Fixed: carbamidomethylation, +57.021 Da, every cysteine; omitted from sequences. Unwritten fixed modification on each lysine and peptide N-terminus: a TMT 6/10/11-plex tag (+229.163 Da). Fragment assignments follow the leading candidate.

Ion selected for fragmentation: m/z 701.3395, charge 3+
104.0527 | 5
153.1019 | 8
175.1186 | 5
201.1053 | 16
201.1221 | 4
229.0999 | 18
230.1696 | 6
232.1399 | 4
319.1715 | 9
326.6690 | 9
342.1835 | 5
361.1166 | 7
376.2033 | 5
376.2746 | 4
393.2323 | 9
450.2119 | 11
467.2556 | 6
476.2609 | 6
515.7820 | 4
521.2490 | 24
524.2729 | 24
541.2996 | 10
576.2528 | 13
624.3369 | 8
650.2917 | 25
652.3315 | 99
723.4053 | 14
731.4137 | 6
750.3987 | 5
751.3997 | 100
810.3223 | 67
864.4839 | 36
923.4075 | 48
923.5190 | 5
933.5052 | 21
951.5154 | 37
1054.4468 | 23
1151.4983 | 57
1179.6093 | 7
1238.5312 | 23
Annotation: 175.12 y1 +R | 232.14 y2 +G | 319.17 y3 +S | 450.21 y4 +M | 521.25 y5 +A | 650.29 y6 +E | 810.32 y7 +C | 923.41 y8 +L | 1054.45 y9 +M | 1151.50 y10 +P | 576.25 y10++ | 1238.53 y11 +S | 393.23 b1 +Y | 524.27 b2 +M | 652.33 b3 +Q | 751.40 b4 +V | 864.48 b5 +L | 951.52 b6 +S | 1179.61 b8 +PM | 933.51 b6-H2O | 624.34 a3 | 723.41 a4 | 923.52 a6 | 201.11 internal PM-CO | 201.12 internal LS | 229.10 internal PM | 342.18 internal PML | 361.12 internal CEA | 104.05 Imm-M | 230.17 cleaved tag
Peptide: YMQVLSPMLCEAMSGR
Assignment confidence: 0.99
Chemical formula: C86[13C]4H149N22[15N]O26S4; Calculated mass: 2101.0032 Da; Share of listed intensity explained: 92%; Bonds covered: 15 of 15; Organism: Chaetomium thermophilum

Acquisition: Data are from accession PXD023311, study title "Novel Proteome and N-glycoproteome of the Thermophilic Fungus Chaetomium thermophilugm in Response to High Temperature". The sample was taken from Thermochaetoides thermophila. The sample: strain: CGMCC 3.17990; material: mycelium; medium: CCM medium; time: 3 days growth; temperature: 30, 50 and 55 °C mixed in one TMT set; fraction: 7. Protease: trypsin. Instrument: Q Exactive Plus, HCD.